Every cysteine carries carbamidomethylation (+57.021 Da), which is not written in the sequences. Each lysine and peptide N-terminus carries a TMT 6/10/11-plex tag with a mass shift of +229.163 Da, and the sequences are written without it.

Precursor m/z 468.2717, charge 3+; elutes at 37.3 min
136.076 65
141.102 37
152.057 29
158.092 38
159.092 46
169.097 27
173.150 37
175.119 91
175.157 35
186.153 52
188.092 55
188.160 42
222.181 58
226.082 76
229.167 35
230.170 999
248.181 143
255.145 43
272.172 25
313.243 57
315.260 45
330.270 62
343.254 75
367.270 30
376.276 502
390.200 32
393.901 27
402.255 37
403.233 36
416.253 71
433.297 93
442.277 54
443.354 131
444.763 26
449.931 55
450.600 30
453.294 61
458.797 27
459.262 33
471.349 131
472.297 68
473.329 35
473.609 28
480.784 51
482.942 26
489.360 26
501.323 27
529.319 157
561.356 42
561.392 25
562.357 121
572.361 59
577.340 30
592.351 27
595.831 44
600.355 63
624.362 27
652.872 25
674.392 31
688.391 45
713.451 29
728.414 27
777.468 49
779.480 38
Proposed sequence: IEGAQNQGK 0.99
Mods: only the fixed ones; Molecular formula: C54[13C]8H105N15[15N]2O19; Calculated monoisotopic mass: 1401.7982 Da; Mass error: -3.5 ppm; Intensity explained: 46%; Bonds covered: 8 of 8; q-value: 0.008
Peak labels:
136.076 65 unassigned
141.102 37 unassigned
152.057 29 unassigned
158.092 38 unassigned
159.092 46 unassigned
169.097 27 unassigned
173.150 37 unassigned
175.119 91 unassigned
175.157 35 unassigned
186.153 52 unassigned
188.092 55 unassigned
188.160 42 unassigned
222.181 58 unassigned
226.082 76 unassigned
229.167 35 unassigned
230.170 999 whole tag
248.181 143 unassigned
255.145 43 unassigned
272.172 25 unassigned
313.243 57 unassigned
315.260 45 a1
330.270 62 unassigned
343.254 75 b1
367.270 30 unassigned
376.276 502 y1
390.200 32 unassigned
393.901 27 unassigned
402.255 37 unassigned
403.233 36 unassigned
416.253 71 unassigned
433.297 93 y2
442.277 54 unassigned
443.354 131 unassigned
444.763 26 unassigned
449.931 55 unassigned
450.600 30 unassigned
453.294 61 unassigned
458.797 27 unassigned
459.262 33 unassigned
471.349 131 unassigned
472.297 68 b2
473.329 35 unassigned
473.609 28 unassigned
480.784 51 unassigned
482.942 26 unassigned
489.360 26 unassigned
501.323 27 a3
529.319 157 b3
561.356 42 y3
561.392 25 unassigned
562.357 121 unassigned
572.361 59 a4
577.340 30 unassigned
592.351 27 unassigned
595.831 44 unassigned
600.355 63 b4
624.362 27 unassigned
652.872 25 unassigned
674.392 31 unassigned
688.391 45 unassigned
713.451 29 unassigned
728.414 27 b5
777.468 49 unassigned
779.480 38 unassigned

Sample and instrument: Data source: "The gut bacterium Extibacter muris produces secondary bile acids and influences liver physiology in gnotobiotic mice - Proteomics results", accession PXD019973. The biological source of the sample is Mus musculus. Recorded for this sample: material: liver. Proteins were subjected to digestion with trypsin. These spectra were measured on Q Exactive HF.